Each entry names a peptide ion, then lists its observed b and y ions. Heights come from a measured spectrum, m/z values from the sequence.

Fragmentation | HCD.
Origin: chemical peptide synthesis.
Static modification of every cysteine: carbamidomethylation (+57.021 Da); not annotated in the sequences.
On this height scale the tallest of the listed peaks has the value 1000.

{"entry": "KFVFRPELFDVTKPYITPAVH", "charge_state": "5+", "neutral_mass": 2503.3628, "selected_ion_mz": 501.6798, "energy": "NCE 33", "ms2": [[156.077, 1000, "y1"], [212.121, 407, "y4(2+)"], [255.145, 264, "y2"], [262.645, 60, "y5(2+)"], [276.171, 45, "b2"], [326.182, 167, "y3"], [339.708, 11, "b5(2+)"], [375.239, 11, "b3"], [423.235, 791, "y4"], [449.245, 14, "y8(2+)"], [452.756, 31, "b7(2+)"], [509.298, 92, "b8(2+)"], [513.293, 7, "y9(2+)"], [522.307, 11, "b4"], [524.283, 76, "y5"], [534.296, 4, "y14(3+)"], [563.816, 4, "y10(2+)"], [568.987, 29, "b14(3+)"], [582.832, 45, "b9(2+)"], [613.351, 5, "y11(2+)"], [623.342, 113, "b15(3+)"], [637.367, 10, "y6"], [640.345, 211, "b10(2+)"], [661.036, 25, "b16(3+)"], [670.864, 8, "y12(2+)"], [678.409, 16, "b5"], [689.880, 88, "b11(2+)"], [740.403, 67, "b12(2+)"], [804.451, 43, "b13(2+)"], [852.977, 17, "b14(2+)"], [897.483, 16, "y8"], [904.504, 15, "b7"], [934.509, 8, "b15(2+)"], [1017.588, 9, "b8"], [1164.656, 7, "b9"], [1279.683, 12, "b10"]]}

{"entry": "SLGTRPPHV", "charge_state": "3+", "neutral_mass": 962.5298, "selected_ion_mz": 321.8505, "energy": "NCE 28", "ms2": [[118.086, 140, "y1"], [201.123, 152, "b2"], [255.145, 464, "y2"], [303.180, 49, "y5(2+)"], [352.198, 80, "y3"], [382.214, 1000, "y7(2+)"], [438.756, 161, "y8(2+)"], [449.251, 228, "y4"], [605.352, 102, "y5"], [706.399, 48, "y6"], [763.421, 171, "y7"]]}

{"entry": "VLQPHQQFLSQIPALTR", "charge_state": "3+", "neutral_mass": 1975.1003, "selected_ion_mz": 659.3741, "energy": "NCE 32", "ms2": [[175.119, 57, "y1"], [213.160, 81, "b2"], [276.167, 19, "y2"], [279.174, 160, "y5(2+)"], [341.218, 46, "b3"], [389.251, 37, "y3"], [416.227, 10, "b7(2+)"], [460.288, 59, "y4"], [489.761, 50, "b8(2+)"], [546.303, 24, "b9(2+)"], [557.341, 1000, "y5"], [575.330, 14, "b5"], [589.819, 24, "b10(2+)"], [653.849, 8, "b11(2+)"], [670.425, 124, "y6"], [703.389, 20, "b6"], [769.926, 57, "y13(2+)"], [798.483, 83, "y7"], [818.452, 53, "y14(2+)"], [831.447, 57, "b7"], [885.515, 220, "y8"], [939.023, 6, "y16(2+)"], [978.516, 109, "b8"], [998.599, 54, "y9"], [1091.600, 60, "b9"], [1145.668, 24, "y10"], [1178.632, 38, "b10"], [1273.726, 26, "y11"], [1306.690, 53, "b11"], [1401.785, 22, "y12"], [1419.774, 8, "b12"]]}

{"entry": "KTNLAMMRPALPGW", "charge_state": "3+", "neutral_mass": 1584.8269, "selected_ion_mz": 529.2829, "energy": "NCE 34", "ms2": [[205.097, 623, "y1"], [230.150, 89, "b2"], [262.119, 478, "y2"], [344.193, 44, "b3"], [359.171, 977, "y3"], [457.277, 73, "b4"], [472.255, 12, "y4"], [473.752, 124, "b8(2+)"], [522.278, 71, "b9(2+)"], [528.314, 72, "b5"], [557.797, 810, "b10(2+)"], [614.339, 1000, "b11(2+)"], [659.354, 32, "b6"], [662.865, 74, "b12(2+)"], [691.376, 423, "b13(2+)"], [790.395, 16, "b7"], [796.446, 11, "y7"], [927.487, 16, "y8"], [946.496, 50, "b8"], [1043.549, 14, "b9"], [1058.527, 17, "y9"], [1114.586, 82, "b10"], [1227.670, 46, "b11"]]}

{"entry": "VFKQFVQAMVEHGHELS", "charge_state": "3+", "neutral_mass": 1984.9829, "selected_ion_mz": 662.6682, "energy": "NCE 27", "ms2": [[110.071, 149, "immonium H"], [247.144, 364, "b2"], [474.769, 114, "b8(2+)"], [503.298, 322, "b4"], [540.289, 122, "b9(2+)"], [542.257, 135, "y5"], [650.366, 174, "b5"], [679.316, 177, "y6"], [742.354, 418, "y13(2+)"], [806.383, 900, "y14(2+)"], [808.358, 449, "y7"], [819.914, 500, "b14(2+)"], [870.430, 1000, "y15(2+)"], [884.435, 837, "b15(2+)"], [907.427, 375, "y8"], [1038.467, 164, "y9"], [1109.504, 336, "y10"]]}